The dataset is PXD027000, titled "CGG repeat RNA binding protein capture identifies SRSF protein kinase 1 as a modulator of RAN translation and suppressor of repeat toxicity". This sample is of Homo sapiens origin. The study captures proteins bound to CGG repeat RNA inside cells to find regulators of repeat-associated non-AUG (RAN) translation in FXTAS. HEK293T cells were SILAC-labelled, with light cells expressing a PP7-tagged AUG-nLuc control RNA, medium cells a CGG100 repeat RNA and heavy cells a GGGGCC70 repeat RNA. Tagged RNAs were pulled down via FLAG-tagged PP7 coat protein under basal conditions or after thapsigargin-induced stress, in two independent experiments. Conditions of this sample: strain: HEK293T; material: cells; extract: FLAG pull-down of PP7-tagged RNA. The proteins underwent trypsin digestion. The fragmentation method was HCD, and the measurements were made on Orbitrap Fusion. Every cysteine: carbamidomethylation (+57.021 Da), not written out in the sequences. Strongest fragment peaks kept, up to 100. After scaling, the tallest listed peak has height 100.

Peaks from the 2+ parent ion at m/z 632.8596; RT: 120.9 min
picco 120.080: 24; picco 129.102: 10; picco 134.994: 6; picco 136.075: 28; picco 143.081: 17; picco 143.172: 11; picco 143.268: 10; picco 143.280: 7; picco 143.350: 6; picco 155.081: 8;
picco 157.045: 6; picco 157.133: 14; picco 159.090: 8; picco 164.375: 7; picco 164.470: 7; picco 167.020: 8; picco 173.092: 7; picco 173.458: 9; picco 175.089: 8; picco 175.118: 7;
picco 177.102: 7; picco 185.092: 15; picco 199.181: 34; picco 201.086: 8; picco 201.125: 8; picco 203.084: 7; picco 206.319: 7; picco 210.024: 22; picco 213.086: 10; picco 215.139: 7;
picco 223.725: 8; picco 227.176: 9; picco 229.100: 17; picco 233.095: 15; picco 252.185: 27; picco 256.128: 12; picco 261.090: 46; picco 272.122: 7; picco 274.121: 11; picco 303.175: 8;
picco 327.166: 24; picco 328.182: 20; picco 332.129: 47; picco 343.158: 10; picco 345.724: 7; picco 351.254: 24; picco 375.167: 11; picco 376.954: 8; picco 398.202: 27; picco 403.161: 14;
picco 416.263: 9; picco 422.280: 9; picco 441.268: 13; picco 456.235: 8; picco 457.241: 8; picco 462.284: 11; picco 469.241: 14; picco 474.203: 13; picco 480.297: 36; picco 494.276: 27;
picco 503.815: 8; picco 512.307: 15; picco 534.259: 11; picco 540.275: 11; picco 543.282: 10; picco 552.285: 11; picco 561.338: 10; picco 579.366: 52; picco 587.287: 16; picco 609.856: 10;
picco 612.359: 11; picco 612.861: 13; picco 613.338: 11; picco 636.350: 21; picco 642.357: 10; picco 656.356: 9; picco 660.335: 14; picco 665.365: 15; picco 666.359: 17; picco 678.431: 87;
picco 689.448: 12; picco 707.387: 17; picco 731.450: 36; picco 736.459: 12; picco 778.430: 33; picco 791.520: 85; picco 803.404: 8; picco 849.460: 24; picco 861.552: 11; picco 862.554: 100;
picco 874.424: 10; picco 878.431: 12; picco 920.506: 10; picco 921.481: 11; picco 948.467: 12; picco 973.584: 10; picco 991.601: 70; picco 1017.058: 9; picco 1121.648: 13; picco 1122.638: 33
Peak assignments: 252.185: y2 +TK[Label:2H(4)]; 351.254: y3 +V; 480.297: y4 +E; 579.366: y5 +V; 678.431: y6 +V; 791.520: y7 +L; 862.554: y8 +A; 991.601: y9 +E; 1122.638: y10 +M; 143.081: b2 +AA; 274.121: b3 +M; 403.161: b4 +E; 474.203: b5 +A; 587.287: b6 +L; 462.284: y4-H2O; 973.584: y9-H2O; 375.167: a4; 332.129: int AME; 441.268: int LVVE
Candidates, best first: {"AAMEALVVEVTK[Label:2H(4)]": "very strong, 99%"}
Mods: a SILAC label on K12 | Calculated monoisotopic mass: 1263.7046 Da | Mass error: +0.0 ppm | Explained intensity: 39% | Cleavages seen: 9 of 11 | Organism: Homo sapiens | Measured neutral mass: 1263.705 Da